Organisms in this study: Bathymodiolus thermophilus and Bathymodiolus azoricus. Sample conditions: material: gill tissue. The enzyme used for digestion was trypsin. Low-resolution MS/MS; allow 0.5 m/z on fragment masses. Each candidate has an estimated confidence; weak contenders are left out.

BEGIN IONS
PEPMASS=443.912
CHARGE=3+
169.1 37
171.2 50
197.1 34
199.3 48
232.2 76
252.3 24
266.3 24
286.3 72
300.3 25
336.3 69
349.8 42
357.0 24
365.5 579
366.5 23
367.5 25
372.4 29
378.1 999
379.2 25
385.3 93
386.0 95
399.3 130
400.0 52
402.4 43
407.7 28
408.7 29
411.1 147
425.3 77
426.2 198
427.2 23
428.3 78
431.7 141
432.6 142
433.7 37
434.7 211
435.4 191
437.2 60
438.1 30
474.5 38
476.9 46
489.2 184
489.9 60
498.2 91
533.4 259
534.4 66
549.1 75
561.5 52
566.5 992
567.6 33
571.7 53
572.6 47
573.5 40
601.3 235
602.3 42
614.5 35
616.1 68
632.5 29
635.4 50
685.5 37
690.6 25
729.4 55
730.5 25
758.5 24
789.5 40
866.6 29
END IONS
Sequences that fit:
1. VVHQHPVMLNR (99%)
Formula: C58H96N20O14S
Calculated monoisotopic mass: 1328.7136 Da
Backbone bonds with an ion: 9 of 10
Observed mass: 1328.714 Da
Stretches of unproven order: L9-N10
Ions assigned:
y3+ 402.4
y4+ 533.4
y5+ 632.5
y6+ 729.4
y6++ 365.5
y7+ 866.6
y8++ 498.2
y9++ 566.5
y9+++ 378.1
y10+++ 411.1
b2+ 199.3
b3+ 336.3
b5+ 601.3
b7++ 399.3
b10+++ 386.0
y3-NH3+ 385.3
a2+ 171.2
y4+ isotope 534.4
b5+ isotope 602.3
y6+ isotope 730.5